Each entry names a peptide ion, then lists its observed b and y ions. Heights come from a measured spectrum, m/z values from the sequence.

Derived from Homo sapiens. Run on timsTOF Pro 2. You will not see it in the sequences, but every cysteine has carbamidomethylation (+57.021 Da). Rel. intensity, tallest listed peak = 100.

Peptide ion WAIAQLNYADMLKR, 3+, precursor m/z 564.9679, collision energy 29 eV
  258.124  30 (b2)
  303.214  37 (y2)
  371.208  50 (b3)
  416.298  33 (y3)
  547.338  39 (y4)
  562.300  44 (y9(2+))
  626.329  44 (y10(2+))
  661.848  100 (y11(2+))
  662.365  36 (y5)
  718.390  53 (y12(2+))
  733.403  33 (y6)
  753.909  55 (y13(2+))
  797.430  19 (b7)
  896.466  24 (y7)
  960.494  20 (b8)
  1010.509  27 (y8)
  1123.593  29 (y9)
  1322.688  24 (y11)

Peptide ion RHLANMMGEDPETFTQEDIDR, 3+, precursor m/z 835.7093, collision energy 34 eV
  290.146  40 (y2)
  403.230  34 (y3)
  578.255  46 (b10(2+))
  691.303  100 (b12(2+))
  733.326  45 (y12(2+))
  741.827  60 (b13(2+))
  815.361  42 (b14(2+))
  876.406  28 (y7)
  1023.474  24 (y8)
  1040.476  15 (b9)
  1155.503  4 (b10)
  1166.004  40 (b20(2+))
  1651.708  10 (y14)

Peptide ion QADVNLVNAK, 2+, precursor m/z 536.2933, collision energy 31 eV
  218.150  69 (y2)
  315.130  48 (b3)
  332.193  68 (y3)
  431.261  55 (y4)
  528.241  88 (b5)
  544.345  89 (y5)
  658.388  100 (y6)
  740.394  62 (b7)
  757.457  75 (y7)
  872.484  50 (y8)
  925.474  42 (b9)
  943.521  27 (y9)